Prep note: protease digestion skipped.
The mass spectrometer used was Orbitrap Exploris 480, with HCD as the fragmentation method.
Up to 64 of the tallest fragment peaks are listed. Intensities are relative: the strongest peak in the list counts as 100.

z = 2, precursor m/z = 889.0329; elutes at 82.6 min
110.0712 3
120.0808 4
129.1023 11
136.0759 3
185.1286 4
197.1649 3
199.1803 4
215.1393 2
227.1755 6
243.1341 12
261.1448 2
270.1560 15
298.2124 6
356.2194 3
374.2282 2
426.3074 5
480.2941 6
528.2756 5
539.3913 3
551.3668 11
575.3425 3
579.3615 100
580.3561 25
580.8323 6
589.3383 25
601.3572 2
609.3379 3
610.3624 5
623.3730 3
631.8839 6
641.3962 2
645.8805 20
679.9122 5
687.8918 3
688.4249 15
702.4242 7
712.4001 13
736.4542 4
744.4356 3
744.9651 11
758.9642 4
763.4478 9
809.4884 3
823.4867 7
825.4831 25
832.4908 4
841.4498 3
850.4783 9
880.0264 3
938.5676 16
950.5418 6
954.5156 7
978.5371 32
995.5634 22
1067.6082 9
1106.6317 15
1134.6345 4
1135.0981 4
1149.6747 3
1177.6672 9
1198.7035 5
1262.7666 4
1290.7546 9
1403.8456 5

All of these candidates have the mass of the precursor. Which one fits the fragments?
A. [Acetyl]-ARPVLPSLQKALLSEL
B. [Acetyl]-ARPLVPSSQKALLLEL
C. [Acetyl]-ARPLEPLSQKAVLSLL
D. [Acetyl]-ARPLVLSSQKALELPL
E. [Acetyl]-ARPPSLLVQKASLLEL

Choice B, [Acetyl]-ARPLVPSSQKALLLEL.

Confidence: 0.99
Assigned peaks:
185.1286	internal-AL
199.1803	internal-LL-CO
227.1755	internal-LL
243.1341	y2-H2O
261.1448	y2
270.1560	b2
298.2124	internal-ALL
356.2194	y3-H2O
374.2282	y3
426.3074	internal-KALL
480.2941	b4
528.2756	internal-PSSQK
551.3668	a5
579.3615	b5
589.3383	b11²⁺
645.8805	b12²⁺
702.4242	b13²⁺
758.9642	b14²⁺
763.4478	b7
823.4867	b15²⁺
850.4783	b8
880.0264	parent-H2O²⁺
950.5418	a9
978.5371	b9
1106.6317	b10
1149.6747	a11
1177.6672	b11
1198.7035	y11
1262.7666	a12
1290.7546	b12
1403.8456	b13